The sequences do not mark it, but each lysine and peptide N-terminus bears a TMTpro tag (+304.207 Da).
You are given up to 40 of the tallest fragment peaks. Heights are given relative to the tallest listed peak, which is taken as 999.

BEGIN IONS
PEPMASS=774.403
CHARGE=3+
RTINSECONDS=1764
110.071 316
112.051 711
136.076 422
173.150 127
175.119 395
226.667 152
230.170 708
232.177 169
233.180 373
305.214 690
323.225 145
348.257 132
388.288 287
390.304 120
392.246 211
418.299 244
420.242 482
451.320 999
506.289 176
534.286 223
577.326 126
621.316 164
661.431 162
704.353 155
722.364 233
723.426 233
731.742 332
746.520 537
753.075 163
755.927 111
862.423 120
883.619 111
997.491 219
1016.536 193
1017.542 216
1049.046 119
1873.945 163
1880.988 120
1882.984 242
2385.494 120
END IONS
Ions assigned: 451.320 (y1 +K), 883.619 (y2 +K), 420.242 (b1 +D), 534.286 (b2 +N), 621.316 (b3 +S), 722.364 (b4 +T), 704.353 (b4-H2O), 862.423 (b6-CH4SO), 392.246 (a1), 506.289 (a2), 753.075 (p-CH4SO+++), 136.076 (immonium Y), 305.214 (whole tag)
Best match: DNSTM(ox)GYMM(ox)AKK (0.35); alternatively DNSTMGYM(ox)M(ox)AKK (0.30); alternatively DNSTM(ox)GYM(ox)MAKK (0.30)
The fragments leave the site open.
Neutral mass: 2320.187 Da

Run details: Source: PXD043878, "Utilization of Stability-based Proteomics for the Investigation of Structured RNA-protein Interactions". In terms of species, the sample is from Homo sapiens. The sample: strain: LNCaP; material: nuclear lysate. Digestion enzyme: trypsin. Fragmentation: HCD; instrument: Orbitrap Exploris 480.